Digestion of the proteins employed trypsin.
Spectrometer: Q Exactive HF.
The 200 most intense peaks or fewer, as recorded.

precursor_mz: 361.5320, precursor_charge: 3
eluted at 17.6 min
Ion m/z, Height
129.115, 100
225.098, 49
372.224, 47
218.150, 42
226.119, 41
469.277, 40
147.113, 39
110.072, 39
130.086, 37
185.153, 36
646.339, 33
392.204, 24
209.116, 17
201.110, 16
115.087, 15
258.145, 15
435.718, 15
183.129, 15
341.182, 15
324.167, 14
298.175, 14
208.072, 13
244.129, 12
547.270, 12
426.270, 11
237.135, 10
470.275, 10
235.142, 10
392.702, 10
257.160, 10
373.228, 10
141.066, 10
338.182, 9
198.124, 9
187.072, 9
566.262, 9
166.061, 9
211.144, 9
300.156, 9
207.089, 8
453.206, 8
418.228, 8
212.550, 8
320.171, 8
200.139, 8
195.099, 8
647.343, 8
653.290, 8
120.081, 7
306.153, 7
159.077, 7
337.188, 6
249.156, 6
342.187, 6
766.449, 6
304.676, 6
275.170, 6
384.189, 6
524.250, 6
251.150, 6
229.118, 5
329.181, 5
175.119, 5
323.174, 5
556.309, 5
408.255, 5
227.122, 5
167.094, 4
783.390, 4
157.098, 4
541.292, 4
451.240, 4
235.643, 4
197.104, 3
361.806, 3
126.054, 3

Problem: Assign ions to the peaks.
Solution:
- y1 +K, 147.113
- y2 +A, 218.150
- y4 +AE, 418.228
- y5 +E, 547.270
- y6 +V, 646.339
- y7 +H, 783.390
- y7^2+, 392.204
- y8^2+ +S, 435.718
- y1-NH3, 130.086
- y2-H2O, 200.139
- y3-H2O, 329.181
- internal VEA, 300.156
- internal SHV-H2O, 306.153
- internal ISH-H2O, 320.171
- internal SHV, 324.167
- internal ISH, 338.182
- internal SHVE, 453.206
- Imm-H, 110.072
- y7^2+ isotope, 392.702
- y6 isotope, 647.343

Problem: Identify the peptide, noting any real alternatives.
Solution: VISHVEAEAK
Assignment confidence: 99%

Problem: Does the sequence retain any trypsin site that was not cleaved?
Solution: No, none.